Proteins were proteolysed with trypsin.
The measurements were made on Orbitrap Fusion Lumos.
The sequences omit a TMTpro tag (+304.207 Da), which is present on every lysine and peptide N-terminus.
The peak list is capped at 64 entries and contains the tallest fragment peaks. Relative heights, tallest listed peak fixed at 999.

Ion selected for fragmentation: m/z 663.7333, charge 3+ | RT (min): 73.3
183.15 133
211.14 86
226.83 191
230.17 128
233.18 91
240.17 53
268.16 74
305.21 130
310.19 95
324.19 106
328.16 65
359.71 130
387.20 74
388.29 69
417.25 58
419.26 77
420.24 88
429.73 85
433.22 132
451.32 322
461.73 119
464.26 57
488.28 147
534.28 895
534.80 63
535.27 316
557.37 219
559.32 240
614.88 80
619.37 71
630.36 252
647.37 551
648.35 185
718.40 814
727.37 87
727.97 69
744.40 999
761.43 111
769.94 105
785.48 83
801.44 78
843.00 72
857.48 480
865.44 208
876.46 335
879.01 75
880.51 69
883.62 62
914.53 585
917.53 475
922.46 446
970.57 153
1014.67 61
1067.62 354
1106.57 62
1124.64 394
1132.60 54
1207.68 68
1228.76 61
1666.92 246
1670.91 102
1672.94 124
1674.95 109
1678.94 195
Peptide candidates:
1. DDIIDVMKK (prob. 99%)
Molecular formula: C70[13C]21H156N14[15N]6O25S
Monoisotopic mass: 1988.1798 Da
Mass error: -0.9 ppm
Intensity explained: 18%
Cleavages seen: 8 of 8
Peak assignments: intact tag at 305.21; b1 at 420.24; y1 at 451.32; b2 at 535.27; y4^2 at 557.37; y5^2 at 614.88; b3 at 648.35; y7^2 at 727.97; b4 at 761.43; b8^2 at 769.94; y8^2 at 785.48; b5 at 876.46; y2 at 883.62; y3 at 1014.67; b7 at 1106.57; y5 at 1228.76
Likely also present: NDIAM(ox)GPLINAAALER, charge 3, m/z 663.70; its peaks: y3 at 417.25; y4 at 488.28; b2 at 534.28; y5 at 559.32; y6 at 630.36; b3 at 647.37; b4 at 718.40; y7 at 744.40; y8 at 857.48; b5 at 865.44; b6 at 922.46; y9 at 970.57; y10 at 1067.62; y11 at 1124.64; b8 at 1132.60